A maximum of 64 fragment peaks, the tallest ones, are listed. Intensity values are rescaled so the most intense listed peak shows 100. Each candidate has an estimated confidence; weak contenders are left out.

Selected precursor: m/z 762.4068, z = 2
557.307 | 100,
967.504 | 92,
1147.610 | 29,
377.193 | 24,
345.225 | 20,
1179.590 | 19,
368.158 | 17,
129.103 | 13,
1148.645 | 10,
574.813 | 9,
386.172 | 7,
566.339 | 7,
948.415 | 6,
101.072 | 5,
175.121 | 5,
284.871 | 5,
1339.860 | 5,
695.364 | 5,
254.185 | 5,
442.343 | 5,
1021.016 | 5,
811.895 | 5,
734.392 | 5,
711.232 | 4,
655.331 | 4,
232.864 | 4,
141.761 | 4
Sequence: YGRPPAPIDPDVAR, probability 0.85
Modifications: none; Calculated mass: 1522.7892 Da; Bonds covered: 4 of 13; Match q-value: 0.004; Peptide ends: one end was not made by the enzyme
Peak assignments: 175.121: y1, 345.225: y3, 557.307: y5, 1147.610: y11, 377.193: b3, 967.504: b9, 1179.590: b11

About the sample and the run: This one is from Desulfofundulus sp. TPOSR. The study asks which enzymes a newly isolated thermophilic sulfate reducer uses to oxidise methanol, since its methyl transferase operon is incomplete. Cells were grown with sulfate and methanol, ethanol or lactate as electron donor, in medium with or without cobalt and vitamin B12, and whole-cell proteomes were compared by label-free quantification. Sample details: strain: TPOSR (DSM 110707); genome: GCF_011393055.1; material: cells; time: mid-exponential phase. Proteins were subjected to digestion with trypsin. These are HCD spectra acquired on Orbitrap Exploris 480.